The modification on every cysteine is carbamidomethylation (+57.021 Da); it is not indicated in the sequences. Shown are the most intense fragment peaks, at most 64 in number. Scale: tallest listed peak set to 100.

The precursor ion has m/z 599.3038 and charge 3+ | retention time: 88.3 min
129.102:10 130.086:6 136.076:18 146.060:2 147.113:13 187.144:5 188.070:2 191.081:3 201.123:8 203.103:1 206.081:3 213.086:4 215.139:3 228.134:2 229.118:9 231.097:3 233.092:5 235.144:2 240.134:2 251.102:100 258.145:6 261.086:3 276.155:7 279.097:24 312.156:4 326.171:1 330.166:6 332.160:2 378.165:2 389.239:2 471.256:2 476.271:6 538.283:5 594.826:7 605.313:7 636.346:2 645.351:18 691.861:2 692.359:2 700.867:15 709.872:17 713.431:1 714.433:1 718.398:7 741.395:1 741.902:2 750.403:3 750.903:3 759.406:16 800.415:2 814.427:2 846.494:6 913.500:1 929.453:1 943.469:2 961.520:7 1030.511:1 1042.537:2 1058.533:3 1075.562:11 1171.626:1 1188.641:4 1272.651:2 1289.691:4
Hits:
- DYVETLNDKIESLEK: 0.99
Elemental formula: C78H126N18O30
Theoretical neutral mass: 1794.8887 Da
Mass error: +0.5 ppm
Share of listed intensity explained: 90%
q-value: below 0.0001
Observed mass: 1794.890 Da
Peak labels: y1 147.113; y2 276.155; y3 389.239; y4 476.271; y5 605.313; y6 718.398; y7 846.494; y8 961.520; y9 1075.562; y9++ 538.283; y10 1188.641; y10++ 594.826; y11 1289.691; y11++ 645.351; y12++ 709.872; y13++ 759.406; b2 279.097; b3 378.165; y1-H2O 129.102; y1-NH3 130.086; y2-H2O 258.145; y9-NH3 1058.533; y10-NH3 1171.626; y11-H2O++ 636.346; y12-H2O++ 700.867; y13-H2O++ 750.403; b2-H2O 261.086; a2 251.102; internal-TL-CO 187.144; internal-SL 201.123; internal-ET-CO 203.103; internal-ET-H2O 213.086; internal-TL 215.139; internal-LN 228.134; internal-VE 229.118; internal-ET 231.097; internal-VET-H2O 312.156; internal-VET 330.166; internal-LNDK 471.256; imm. Y 136.076; y13-H2O++ isotope 750.903

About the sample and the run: Protease: trypsin. Instrument: Orbitrap Exploris 480, HCD.